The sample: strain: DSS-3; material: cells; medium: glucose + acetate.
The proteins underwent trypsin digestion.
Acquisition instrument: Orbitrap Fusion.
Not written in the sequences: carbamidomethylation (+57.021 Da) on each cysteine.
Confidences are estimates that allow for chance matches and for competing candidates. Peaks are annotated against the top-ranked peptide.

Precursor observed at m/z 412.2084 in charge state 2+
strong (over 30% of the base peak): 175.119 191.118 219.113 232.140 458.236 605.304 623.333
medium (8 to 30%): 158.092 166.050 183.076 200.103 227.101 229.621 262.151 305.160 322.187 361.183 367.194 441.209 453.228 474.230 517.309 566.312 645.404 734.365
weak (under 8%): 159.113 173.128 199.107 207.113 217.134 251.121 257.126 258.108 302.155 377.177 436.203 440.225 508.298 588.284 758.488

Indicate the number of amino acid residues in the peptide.
The peptide has 7 residues.

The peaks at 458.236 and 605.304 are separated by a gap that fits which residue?
The two peaks differ by 147.068; this matches phenylalanine (F), residue mass 147.068.

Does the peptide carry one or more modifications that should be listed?
No, there is none to report.

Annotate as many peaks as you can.
175.119 [y1 +R]; 232.140 [y2 +G]; 361.183 [y3 +E]; 458.236 [y4 +P]; 229.621 [y4++]; 605.304 [y5 +F]; 219.113 [b2 +AF]; 158.092 [y1-NH3]; 440.225 [y4-H2O]; 441.209 [y4-NH3]; 734.365 [y6-H2O]; 191.118 [a2]; 199.107 [PE-CO internal]; 227.101 [PE internal]

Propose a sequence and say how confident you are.
1. AFFPEGR - 0.99
Probably mixed in: AQGLMFR (2+, m/z 411.72): 200.103 [b2]; 257.126 [b3]; 322.187 [y2]; 453.228 [y3]; 566.312 [y4]; 623.333 [y5]